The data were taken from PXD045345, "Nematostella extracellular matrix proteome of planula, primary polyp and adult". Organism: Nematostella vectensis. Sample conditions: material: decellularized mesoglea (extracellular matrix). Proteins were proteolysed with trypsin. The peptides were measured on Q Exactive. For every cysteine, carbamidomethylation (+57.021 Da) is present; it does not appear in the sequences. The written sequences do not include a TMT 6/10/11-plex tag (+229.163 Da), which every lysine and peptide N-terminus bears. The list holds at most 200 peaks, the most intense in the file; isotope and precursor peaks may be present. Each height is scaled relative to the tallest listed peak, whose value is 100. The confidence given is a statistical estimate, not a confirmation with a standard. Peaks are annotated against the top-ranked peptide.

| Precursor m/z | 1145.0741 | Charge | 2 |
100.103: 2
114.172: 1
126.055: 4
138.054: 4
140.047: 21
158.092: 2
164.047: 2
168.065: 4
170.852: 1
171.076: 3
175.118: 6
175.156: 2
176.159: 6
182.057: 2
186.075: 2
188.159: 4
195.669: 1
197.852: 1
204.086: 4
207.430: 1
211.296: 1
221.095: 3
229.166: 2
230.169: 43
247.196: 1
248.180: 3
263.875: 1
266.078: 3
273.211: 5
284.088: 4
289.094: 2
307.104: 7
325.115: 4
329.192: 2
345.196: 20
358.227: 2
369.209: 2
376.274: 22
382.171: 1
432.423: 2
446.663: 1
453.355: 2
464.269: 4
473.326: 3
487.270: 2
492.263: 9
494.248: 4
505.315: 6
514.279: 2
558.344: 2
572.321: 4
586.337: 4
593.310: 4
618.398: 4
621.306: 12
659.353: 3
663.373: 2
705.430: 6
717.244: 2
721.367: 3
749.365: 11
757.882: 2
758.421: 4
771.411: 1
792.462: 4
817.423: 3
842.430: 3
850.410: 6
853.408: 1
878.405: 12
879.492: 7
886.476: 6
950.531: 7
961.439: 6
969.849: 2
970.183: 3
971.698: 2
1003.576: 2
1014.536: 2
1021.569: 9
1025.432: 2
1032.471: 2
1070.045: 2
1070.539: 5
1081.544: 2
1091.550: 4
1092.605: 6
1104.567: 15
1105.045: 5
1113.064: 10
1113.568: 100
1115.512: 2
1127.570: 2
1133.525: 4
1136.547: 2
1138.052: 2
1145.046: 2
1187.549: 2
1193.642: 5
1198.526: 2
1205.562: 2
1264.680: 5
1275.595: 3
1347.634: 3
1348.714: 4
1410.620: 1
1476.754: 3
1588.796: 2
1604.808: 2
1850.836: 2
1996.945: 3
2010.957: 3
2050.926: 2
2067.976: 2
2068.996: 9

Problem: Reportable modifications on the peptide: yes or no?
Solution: Yes. Modification list: oxidation on M6.

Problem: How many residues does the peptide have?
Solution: It contains 17 residues.

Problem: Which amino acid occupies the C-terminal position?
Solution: Lysine (K).

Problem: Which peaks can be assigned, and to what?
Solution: intact tag at 230.17 | b1 at 345.20 | y1 at 376.27 | a2 at 464.27 | b2 at 492.26 | y2 at 505.32 | a3 at 593.31 | y3 at 618.40 | b3 at 621.31 | y4 at 705.43 | a4 at 721.37 | b4 at 749.37 | y5 at 792.46 | a5 at 850.41 | b5 at 878.41 | y6 at 879.49 | y7 at 950.53 | b6-64 at 961.44 | y8 at 1021.57 | b6 at 1025.43 | b7-64 at 1032.47 | y9 at 1092.61 | precursor-64^2 at 1113.06 | b8-64 at 1133.53 | precursor-17^2 at 1136.55 | y10 at 1193.64 | y11 at 1264.68 | b10-64 at 1275.60

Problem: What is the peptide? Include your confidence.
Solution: DFEQEM[+15.9949]ATAAASSSLEK 0.99

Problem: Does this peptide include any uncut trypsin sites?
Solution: None were missed.

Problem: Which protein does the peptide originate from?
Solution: Actin (NEMVEDRAFT_v1g169611, A7SEB1), residues 222 to 238.

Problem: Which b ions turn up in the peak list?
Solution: b1, b2, b3, b4, b5 and b6.

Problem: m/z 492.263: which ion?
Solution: Peak m/z 492.263 -> b2: the first 2 residues (DF), charge 1+.